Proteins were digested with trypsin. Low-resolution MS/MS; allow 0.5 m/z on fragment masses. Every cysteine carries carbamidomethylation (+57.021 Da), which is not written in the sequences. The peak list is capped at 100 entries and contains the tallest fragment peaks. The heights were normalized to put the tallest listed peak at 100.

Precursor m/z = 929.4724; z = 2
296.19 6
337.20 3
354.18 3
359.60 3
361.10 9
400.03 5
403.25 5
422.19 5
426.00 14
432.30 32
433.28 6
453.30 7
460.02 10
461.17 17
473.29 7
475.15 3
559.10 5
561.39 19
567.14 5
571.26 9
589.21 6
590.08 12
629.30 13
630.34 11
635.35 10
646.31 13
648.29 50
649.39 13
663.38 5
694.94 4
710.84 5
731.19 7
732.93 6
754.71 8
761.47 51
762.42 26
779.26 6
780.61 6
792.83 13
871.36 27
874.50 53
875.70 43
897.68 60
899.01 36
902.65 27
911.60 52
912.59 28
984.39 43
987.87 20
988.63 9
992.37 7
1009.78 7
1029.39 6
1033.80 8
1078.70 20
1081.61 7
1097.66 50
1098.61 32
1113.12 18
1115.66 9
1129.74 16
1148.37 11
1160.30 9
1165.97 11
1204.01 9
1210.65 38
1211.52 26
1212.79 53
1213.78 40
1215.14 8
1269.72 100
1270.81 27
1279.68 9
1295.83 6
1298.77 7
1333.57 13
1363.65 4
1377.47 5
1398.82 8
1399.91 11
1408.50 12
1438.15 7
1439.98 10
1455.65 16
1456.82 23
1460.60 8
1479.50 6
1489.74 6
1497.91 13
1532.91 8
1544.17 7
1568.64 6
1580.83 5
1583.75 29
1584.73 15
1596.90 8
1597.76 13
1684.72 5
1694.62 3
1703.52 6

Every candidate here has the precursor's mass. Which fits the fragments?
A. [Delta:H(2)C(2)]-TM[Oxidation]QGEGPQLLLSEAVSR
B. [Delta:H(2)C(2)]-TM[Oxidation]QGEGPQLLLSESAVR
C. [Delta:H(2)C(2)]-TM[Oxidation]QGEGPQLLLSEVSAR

A, namely [Delta:H(2)C(2)]-TM[Oxidation]QGEGPQLLLSEAVSR. The number of matched b and y ions is 25 for A, 23 for B and 22 for C.

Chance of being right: 0.85
What each peak is:
y12: 1269.72
y11: 1212.79
y8: 874.50
y7: 761.47
b10: 1097.66
y6: 648.29
b9: 984.39
y11 M+1: 1213.78
b11: 1210.65
b10 M+1: 1098.61
y4: 432.30
y15: 1583.75
b8: 871.36
y12 M+1: 1270.81
y7 M+1: 762.42
b11 M+1: 1211.52
y5: 561.39
y14: 1455.65
y15 M+1: 1584.73
y6 M+1: 649.39
b6-NH3: 629.30
b6: 646.31
y15++: 792.83
b14: 1497.91
y12++: 635.35
b4: 460.02
b12-H2O: 1279.68
y3: 361.10
y10: 1115.66
b5-H2O: 571.26
b15: 1596.90
y13: 1398.82
b5: 589.21
y4 M+1: 433.28
b3: 403.25